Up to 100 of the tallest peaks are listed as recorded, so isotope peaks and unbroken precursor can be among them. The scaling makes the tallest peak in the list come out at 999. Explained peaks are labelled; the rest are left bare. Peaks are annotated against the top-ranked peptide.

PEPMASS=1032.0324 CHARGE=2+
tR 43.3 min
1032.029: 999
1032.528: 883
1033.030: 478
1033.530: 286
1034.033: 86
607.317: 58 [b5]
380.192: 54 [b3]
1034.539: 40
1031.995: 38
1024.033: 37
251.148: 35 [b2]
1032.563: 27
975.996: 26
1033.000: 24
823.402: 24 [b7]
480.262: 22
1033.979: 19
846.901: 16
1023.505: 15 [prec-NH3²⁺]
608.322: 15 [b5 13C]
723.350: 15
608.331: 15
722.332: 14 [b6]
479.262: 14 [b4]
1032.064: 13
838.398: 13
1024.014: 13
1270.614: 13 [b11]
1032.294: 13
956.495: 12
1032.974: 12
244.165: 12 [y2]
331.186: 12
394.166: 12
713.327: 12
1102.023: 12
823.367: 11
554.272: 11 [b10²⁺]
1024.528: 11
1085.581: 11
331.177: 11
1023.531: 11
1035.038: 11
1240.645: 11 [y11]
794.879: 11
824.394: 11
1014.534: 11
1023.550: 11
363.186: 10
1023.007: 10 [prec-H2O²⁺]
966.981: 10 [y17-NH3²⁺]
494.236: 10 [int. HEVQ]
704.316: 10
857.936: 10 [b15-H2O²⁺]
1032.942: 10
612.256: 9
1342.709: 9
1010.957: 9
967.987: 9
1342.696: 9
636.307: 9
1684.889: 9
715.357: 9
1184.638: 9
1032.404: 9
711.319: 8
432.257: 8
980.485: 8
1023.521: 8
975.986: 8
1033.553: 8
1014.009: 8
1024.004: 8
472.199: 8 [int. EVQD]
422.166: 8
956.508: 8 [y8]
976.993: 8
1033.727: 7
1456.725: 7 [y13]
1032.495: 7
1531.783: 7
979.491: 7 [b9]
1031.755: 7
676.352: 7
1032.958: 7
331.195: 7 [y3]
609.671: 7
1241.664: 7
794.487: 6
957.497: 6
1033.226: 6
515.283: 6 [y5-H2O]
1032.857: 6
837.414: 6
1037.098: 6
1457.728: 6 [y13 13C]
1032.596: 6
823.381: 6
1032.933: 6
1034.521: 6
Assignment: LHEVQDTGVQYFITTSPK (prob. 99%)
Modified residues: none
Elemental formula: C93H143N23O30
Theoretical neutral mass: 2062.0371 Da
Bonds covered: 11 of 17
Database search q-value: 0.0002
From protein: Dihydromethanophenazine:CoB--CoM heterodisulfide reductase subunit D (NEF87_000687, A0ABY6HLL8)
Residues: 340-357
Organism: Candidatus Lokiarchaeum
Measured neutral mass: 2062.050 Da

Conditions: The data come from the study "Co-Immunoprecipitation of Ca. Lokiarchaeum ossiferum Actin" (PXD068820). Taxonomy: Candidatus Lokiarchaeum ossiferum. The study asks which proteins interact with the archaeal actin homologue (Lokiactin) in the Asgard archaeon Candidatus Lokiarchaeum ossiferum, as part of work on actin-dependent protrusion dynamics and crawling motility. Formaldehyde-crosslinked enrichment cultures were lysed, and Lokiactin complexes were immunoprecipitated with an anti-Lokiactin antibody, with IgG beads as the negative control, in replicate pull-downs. Recorded for this sample: material: formaldehyde-crosslinked cell lysate; treatment: IgG beads (control); extract: immunoprecipitation, on-bead digest. Proteolysis was carried out with trypsin. Analysis was carried out on timsTOF HT.